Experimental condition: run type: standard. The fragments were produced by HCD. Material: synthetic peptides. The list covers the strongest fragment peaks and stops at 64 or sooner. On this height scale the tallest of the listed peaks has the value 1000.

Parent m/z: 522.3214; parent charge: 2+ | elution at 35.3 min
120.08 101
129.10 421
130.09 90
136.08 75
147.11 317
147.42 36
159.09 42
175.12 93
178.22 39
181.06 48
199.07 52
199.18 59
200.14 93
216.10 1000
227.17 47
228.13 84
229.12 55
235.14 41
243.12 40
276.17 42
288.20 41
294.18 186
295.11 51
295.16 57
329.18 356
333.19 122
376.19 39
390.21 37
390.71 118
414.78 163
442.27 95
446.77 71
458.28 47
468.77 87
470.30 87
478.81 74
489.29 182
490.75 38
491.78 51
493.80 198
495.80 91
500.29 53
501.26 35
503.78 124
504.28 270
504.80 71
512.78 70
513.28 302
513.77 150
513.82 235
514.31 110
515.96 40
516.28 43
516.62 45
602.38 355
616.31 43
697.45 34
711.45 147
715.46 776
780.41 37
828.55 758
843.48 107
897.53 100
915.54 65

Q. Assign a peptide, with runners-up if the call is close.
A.
#1 SQILLRWK (99%)

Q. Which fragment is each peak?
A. 147.11: y(1) | 333.19: y(2) | 489.29: y(3) | 602.38: y(4) | 715.46: y(5) | 828.55: y(6) | 414.78: y(6)++ | 478.81: y(7)++ | 216.10: b(2) | 329.18: b(3) | 442.27: b(4) | 711.45: b(6) | 897.53: b(7) | 129.10: y(1)-H2O | 130.09: y(1)-NH3 | 470.30: y(7)-NH3++ | 199.07: b(2)-NH3 | 199.18: internal-IL-CO | 227.17: internal-IL | 159.09: immonium W